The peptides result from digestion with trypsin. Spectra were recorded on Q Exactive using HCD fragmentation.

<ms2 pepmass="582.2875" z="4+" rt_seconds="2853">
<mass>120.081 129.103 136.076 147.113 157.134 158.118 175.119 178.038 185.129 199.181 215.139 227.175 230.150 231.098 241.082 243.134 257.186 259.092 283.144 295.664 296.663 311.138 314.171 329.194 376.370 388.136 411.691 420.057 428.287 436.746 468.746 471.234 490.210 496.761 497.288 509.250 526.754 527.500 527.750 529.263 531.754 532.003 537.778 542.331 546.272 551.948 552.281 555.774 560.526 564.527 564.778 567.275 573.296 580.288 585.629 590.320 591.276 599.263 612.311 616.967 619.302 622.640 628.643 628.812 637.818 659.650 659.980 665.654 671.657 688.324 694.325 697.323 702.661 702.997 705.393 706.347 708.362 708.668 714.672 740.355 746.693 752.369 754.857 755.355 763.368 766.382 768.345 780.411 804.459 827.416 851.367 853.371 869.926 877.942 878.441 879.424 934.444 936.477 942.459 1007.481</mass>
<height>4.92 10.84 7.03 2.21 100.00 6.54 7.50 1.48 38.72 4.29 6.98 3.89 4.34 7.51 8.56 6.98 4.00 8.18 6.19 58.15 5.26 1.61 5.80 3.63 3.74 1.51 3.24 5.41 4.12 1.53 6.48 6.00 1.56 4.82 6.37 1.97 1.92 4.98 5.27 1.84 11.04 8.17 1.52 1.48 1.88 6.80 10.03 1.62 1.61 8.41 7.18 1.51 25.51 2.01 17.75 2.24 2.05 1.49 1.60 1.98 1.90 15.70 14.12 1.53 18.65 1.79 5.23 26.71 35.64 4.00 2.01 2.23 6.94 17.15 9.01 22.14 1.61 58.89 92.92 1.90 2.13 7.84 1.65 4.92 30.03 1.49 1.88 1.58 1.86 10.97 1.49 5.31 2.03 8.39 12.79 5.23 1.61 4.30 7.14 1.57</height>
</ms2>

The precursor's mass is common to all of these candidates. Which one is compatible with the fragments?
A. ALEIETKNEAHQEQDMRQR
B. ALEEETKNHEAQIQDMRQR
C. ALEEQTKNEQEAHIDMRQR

B, peptide ALEEETKNHEAQIQDMRQR.

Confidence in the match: firm, 99%
Annotation: [(157.134, "a2"), (714.672, "y17(3+)"), (295.664, "y4(2+)"), (185.129, "b2"), (671.657, "y16(3+)"), (763.368, "y12(2+)"), (573.296, "y9(2+)"), (706.347, "y11(2+)"), (637.818, "y10(2+)"), (585.629, "y14(3+)"), (628.643, "y15(3+)"), (878.441, "y14(2+) M+1"), (827.416, "y13(2+)"), (552.281, "y13(3+) M+1"), (241.082, "int. EE-H2O"), (564.527, "y18(4+)"), (877.942, "y14(2+)"), (259.092, "int. EE"), (752.369, "y18(3+)"), (231.098, "int. ET"), (175.119, "y1"), (564.778, "y9-NH3(2+)"), (942.459, "y15(2+)"), (215.139, "int. LE-CO"), (243.134, "int. LE"), (551.948, "y13(3+)"), (471.234, "y11(3+)"), (314.171, "b3"), (230.150, "int. TK"), (688.324, "y5-NH3"), (590.320, "y4"), (591.276, "b10(2+)"), (509.250, "y12(3+)"), (526.754, "b9(2+)"), (529.263, "y8-NH3(2+)"), (754.857, "y12-NH3(2+)"), (628.812, "y10-H2O(2+)"), (537.778, "y8(2+)"), (388.136, "int. EEE")]